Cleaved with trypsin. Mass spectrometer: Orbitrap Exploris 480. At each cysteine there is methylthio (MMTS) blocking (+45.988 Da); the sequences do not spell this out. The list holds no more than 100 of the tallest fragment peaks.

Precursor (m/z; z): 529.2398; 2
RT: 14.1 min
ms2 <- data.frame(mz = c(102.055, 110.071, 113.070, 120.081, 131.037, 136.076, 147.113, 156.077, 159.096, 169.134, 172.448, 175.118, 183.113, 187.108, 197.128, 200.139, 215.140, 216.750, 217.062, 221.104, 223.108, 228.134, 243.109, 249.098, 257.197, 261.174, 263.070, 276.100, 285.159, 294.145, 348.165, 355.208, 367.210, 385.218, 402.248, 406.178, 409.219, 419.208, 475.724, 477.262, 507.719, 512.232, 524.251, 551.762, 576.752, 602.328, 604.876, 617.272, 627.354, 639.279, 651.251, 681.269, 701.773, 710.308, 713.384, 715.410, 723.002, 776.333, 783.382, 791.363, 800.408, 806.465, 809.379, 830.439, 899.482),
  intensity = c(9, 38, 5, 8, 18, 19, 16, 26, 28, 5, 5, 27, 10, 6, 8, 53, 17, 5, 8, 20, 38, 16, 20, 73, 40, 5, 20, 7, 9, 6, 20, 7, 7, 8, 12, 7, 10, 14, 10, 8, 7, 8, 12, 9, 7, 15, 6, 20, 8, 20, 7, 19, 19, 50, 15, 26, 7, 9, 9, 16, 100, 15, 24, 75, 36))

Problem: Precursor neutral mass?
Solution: The value is 1056.465 Da, the product of (m/z − 1.00728) and 2.

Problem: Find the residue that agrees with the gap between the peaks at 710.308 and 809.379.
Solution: The spacing of 99.071 matches valine (V), whose residue mass is 99.068.

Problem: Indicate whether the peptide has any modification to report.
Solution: The answer is yes: cyclisation to pyroglutamate on the N-terminus.

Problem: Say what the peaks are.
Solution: 175.118 y1, 409.219 y3, 524.251 y4, 639.279 y5, 710.308 y6, 809.379 y7, 249.098 b2, 348.165 b3, 419.208 b4, 791.363 y7-H2O, 221.104 a2, 110.071 Imm-H, 136.076 Imm-Y

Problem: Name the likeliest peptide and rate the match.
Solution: {"(pyro)-QHVADDYAR": "99%"}

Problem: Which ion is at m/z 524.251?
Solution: Ion y4 is the peak at m/z 524.251: the last 4 residues (DYAR), charge 1+.

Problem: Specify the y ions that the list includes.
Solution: y1, y3, y4, y5, y6 and y7.

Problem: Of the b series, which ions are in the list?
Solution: b2, b3 and b4.